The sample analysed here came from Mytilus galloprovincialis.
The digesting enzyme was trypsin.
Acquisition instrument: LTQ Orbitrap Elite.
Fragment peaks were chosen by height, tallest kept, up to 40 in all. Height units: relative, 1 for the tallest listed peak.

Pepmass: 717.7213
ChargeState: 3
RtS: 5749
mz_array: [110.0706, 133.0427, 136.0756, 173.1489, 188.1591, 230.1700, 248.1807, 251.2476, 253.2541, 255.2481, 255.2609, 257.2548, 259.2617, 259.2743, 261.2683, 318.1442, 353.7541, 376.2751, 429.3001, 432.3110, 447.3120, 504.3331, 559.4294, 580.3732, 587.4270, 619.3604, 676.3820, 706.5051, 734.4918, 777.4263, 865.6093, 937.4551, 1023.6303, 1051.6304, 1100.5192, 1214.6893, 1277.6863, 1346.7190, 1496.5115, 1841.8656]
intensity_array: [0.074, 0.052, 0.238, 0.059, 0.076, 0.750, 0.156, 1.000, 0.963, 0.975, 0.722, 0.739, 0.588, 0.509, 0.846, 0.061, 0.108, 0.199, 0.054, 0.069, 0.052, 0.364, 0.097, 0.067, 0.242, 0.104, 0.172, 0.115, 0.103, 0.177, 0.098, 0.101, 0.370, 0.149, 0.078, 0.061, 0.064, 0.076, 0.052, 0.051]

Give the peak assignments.
376.28 y(1) | 447.31 y(2) | 504.33 y(3) | 619.36 y(4) | 676.38 y(5) | 777.43 y(6) | 937.46 y(7) | 1100.52 y(8) | 587.43 b(1) | 734.49 b(2) | 1051.63 b(5) | 1214.69 b(6) | 429.30 y(2)-H2O | 559.43 a(1) | 706.51 a(2) | 1023.63 a(5) | 318.14 internal PGY | 133.04 immonium C(cam) | 136.08 immonium Y | 230.17 cleaved tag

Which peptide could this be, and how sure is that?
* [TMT6plex]-K[TMT6plex]FPGYYC[Carbamidomethyl]TGDGAK[TMT6plex], 99%

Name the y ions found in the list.
y1, y2, y3, y4, y5, y6, y7 and y8.

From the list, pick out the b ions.
b1, b2, b5 and b6.

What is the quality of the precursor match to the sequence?
Theoretical m/z = 717.7219, thus error = -0.8 ppm.